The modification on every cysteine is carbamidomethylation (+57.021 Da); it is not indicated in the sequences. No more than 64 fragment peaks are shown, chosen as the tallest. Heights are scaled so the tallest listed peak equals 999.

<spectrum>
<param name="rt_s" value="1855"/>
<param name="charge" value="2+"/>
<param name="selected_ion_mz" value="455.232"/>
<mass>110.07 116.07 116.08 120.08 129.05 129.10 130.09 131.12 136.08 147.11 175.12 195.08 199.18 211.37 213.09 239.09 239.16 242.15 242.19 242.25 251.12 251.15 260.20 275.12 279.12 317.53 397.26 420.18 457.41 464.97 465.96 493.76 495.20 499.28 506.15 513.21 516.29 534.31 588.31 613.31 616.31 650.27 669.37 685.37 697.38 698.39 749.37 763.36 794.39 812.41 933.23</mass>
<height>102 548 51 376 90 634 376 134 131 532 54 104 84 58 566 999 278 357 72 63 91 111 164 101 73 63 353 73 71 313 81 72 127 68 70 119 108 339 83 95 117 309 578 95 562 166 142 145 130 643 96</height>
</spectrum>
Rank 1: PN(+0.98)YHHLK - high
From protein: Dynactin subunit 6 (DCTN6, O00399)
Protein positions: 172-178
Organism: Homo sapiens
Order not fixed by the main ion series: none
Explained peaks:
mz,ion
110.07,imm(H)
129.10,y(1)-H2O
130.09,y(1)-NH3
136.08,imm(Y)
147.11,y(1)
195.08,b(2)-H2O
213.09,b(2)
242.19,y(2)-H2O
251.15,int HL
260.20,y(2)
275.12,int HH
397.26,y(3)
495.20,b(4)-H2O
513.21,b(4)
534.31,y(4)
650.27,b(5)
697.38,y(5)
763.36,b(6)
812.41,y(6)

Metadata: Sample source (organism): Homo sapiens. For these spectra the fragmentation method was HCD.